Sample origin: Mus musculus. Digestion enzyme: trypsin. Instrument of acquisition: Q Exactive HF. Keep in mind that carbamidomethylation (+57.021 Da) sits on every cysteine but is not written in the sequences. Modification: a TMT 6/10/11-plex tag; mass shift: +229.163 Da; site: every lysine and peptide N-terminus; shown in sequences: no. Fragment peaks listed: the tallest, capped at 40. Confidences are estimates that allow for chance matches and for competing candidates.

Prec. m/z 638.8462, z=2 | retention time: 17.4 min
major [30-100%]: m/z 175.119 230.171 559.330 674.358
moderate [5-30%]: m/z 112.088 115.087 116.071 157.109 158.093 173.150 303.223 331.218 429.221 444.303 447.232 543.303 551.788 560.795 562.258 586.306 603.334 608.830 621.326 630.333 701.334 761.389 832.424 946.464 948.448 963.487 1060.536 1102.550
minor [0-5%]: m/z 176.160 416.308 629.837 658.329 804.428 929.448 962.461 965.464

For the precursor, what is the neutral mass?
From (m/z − 1.00728) × 2 we get 1275.678 Da.

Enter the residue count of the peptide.
Number of residues: 9.

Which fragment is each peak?
y1	175.119
y5	603.334
b1	331.218
b2	444.303
b3	559.330
b4	674.358
b5	761.389
b6	832.424
b7	946.464
b8++	551.788
y1-H2O	157.109
y1-NH3	158.093
y5-NH3	586.306
y6-NH3	701.334
b7-NH3	929.448
a1	303.223
a2	416.308
a6	804.428
prec-H2O++	629.837
prec-NH3++	630.333
int. SANR	429.221
Imm-R-NH3	112.088
cleaved tag	230.171

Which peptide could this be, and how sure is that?
TLDDSANRR
Match confidence: 99%